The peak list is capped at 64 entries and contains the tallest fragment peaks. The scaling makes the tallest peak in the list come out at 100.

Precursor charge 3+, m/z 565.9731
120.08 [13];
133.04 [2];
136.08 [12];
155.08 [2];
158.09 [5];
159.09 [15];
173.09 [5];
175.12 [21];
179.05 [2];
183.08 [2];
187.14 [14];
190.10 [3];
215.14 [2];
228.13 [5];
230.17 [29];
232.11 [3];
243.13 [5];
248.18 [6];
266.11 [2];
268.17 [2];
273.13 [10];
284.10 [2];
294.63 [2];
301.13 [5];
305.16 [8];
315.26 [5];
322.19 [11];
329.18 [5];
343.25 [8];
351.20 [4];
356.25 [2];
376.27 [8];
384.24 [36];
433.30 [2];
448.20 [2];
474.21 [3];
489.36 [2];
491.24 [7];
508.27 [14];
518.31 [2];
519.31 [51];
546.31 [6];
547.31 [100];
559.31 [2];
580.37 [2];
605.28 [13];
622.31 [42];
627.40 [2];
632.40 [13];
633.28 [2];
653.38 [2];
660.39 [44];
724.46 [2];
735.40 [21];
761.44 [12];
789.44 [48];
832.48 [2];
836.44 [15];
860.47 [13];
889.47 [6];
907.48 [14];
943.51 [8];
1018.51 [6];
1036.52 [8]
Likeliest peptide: [TMT6plex]-PGYLEATLNWFR (prob. 0.99)
PTMs: a TMT 6/10/11-plex tag on the N-terminus
Calculated mass: 1694.8983 Da
Error: -0.5 ppm
Cleavages seen: 10 of 11
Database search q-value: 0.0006
Source protein: Inorganic pyrophosphatase 2, mitochondrial (PPA2, Q9H2U2)
Measured neutral mass: 1694.897 Da
Stretches of unproven order: P1-G2
Fragment assignments:
- 120.08: Imm-F
- 136.08: Imm-Y
- 155.08: int. AT-H2O
- 158.09: y1-NH3
- 159.09: Imm-W
- 173.09: int. AT
- 175.12: y1
- 187.14: int. TL-CO
- 215.14: int. TL
- 228.13: int. LN
- 230.17: cleaved tag
- 243.13: int. LE
- 273.13: int. NW-CO
- 301.13: int. NW
- 305.16: y2-NH3
- 322.19: y2
- 329.18: int. TLN
- 356.25: a2
- 384.24: b2
- 448.20: int. NWF
- 491.24: y3-NH3
- 508.27: y3
- 519.31: a3
- 547.31: b3
- 605.28: y4-NH3
- 622.31: y4
- 632.40: a4
- 660.39: b4
- 735.40: y5
- 761.44: a5
- 789.44: b5
- 832.48: a6
- 836.44: y6
- 860.47: b6
- 889.47: y7-H2O
- 907.48: y7
- 943.51: b7-H2O
- 1018.51: y8-H2O
- 1036.52: y8

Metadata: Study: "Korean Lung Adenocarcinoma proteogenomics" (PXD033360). Derived from Homo sapiens. Conditions of this sample: material: lung tissue; clinical group: never-smoker lung adenocarcinoma without EGFR or ALK alteration; extract: tryptic peptides, high-pH reversed-phase fraction, global proteome; fraction: 2. Protein cleavage by trypsin. Spectra were acquired by HCD fragmentation; the instrument was Q Exactive.